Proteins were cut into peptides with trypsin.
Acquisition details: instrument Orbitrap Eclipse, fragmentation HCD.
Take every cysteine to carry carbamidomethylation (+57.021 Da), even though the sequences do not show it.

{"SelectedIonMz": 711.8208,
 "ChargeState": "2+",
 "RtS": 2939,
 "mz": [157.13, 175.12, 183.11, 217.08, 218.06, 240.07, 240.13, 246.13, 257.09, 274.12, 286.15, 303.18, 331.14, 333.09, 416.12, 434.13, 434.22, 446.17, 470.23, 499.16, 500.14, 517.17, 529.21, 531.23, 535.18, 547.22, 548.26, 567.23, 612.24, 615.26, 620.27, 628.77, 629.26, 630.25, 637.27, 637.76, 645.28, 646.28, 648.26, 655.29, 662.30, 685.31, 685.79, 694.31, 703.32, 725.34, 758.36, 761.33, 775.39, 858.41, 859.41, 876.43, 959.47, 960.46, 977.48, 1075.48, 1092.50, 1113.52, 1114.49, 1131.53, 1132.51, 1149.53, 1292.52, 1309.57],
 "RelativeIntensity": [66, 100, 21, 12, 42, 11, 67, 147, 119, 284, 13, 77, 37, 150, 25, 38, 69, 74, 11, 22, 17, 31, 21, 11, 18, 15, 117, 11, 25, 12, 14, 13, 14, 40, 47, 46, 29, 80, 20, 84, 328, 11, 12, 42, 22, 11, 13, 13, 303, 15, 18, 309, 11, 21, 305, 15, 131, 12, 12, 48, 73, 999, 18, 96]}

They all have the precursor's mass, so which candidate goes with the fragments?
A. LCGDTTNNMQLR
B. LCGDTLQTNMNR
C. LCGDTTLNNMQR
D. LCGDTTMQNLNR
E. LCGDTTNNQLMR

Final answer: C, LCGDTTLNNMQR.

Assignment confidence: 90%
Peak assignments:
- y10, 1149.53
- y5, 662.30
- y7, 876.43
- y8, 977.48
- y6, 775.39
- b2, 274.12
- internal CGD, 333.09
- a2, 246.13
- y9, 1092.50
- y4, 548.26
- y1, 175.12
- y11, 1309.57
- y11++, 655.29
- y11-H2O++, 646.28
- y2, 303.18
- b4, 446.17
- y10-NH3, 1132.51
- y3, 434.22
- y10-H2O, 1131.53
- internal CG, 218.06
- b6-H2O, 630.25
- internal CGDT, 434.13
- b3, 331.14
- y5-NH3, 645.28
- b5-H2O, 529.21
- y8-NH3, 960.46
- b6, 648.26
- y7-NH3, 859.41
- y11-NH3, 1292.52
- y9-NH3, 1075.48
- b5, 547.22
- y7-H2O, 858.41
- a6, 620.27
- y6-NH3, 758.36
- y2-NH3, 286.15
- internal DT, 217.08
- y8-H2O, 959.47
- y4-NH3, 531.23